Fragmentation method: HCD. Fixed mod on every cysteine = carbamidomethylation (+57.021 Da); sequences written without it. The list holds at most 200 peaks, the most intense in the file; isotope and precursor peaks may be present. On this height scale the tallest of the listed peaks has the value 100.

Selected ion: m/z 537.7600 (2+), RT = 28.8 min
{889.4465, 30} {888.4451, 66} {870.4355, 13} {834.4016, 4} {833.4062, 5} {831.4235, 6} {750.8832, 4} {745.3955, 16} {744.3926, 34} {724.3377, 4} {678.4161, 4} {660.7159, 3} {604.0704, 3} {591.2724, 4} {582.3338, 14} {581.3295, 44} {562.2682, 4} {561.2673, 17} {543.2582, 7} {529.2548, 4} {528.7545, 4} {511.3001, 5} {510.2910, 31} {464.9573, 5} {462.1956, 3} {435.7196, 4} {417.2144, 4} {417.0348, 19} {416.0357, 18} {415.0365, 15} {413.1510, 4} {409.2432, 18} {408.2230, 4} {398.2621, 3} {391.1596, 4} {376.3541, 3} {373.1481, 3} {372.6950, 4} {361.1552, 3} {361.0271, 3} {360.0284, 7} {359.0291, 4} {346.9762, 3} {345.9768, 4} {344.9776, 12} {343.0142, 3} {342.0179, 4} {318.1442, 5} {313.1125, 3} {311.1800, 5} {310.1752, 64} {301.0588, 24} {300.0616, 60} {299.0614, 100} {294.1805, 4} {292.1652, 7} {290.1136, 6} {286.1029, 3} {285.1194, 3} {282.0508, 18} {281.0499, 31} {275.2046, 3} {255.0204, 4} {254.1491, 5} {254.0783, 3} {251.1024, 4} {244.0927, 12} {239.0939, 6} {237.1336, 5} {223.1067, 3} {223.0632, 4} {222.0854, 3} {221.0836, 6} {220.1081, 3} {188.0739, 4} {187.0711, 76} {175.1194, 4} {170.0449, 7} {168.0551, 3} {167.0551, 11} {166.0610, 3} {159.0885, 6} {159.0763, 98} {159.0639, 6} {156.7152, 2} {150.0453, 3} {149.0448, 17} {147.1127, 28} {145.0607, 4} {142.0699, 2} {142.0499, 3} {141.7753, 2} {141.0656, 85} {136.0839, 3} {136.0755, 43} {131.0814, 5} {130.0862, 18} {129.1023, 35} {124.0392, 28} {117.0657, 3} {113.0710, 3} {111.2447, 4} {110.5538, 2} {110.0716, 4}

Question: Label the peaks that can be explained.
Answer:
y1	147.1127
y2	310.1752
y3	409.2432
y4	510.2910
y5	581.3295
y6	744.3926
y6(2+)	372.6950
y7	831.4235
y8	888.4451
b2	187.0711
b3	244.0927
y1-H2O	129.1023
y1-NH3	130.0862
y2-H2O	292.1652
y8-H2O	870.4355
y8-H2O(2+)	435.7196
b4-H2O	313.1125
a2	159.0763
precursor-H2O(2+)	528.7545
GS-CO internal	117.0657
GS internal	145.0607
SY-CO internal	223.1067
SY internal	251.1024
Y immonium	136.0755
b2+i	188.0739
y2+i	311.1800
precursor-H2O(2+)+i	529.2548
y5+i	582.3338
y6+i	745.3955
y8+i	889.4465

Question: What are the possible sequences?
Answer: GEGSYATVYK, very strong

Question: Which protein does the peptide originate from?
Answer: Cyclin-dependent kinase 14 (CDK14, O94921), residues 142 to 151; it is shared, with other genes numbering 1.

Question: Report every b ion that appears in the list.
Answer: b2 and b3.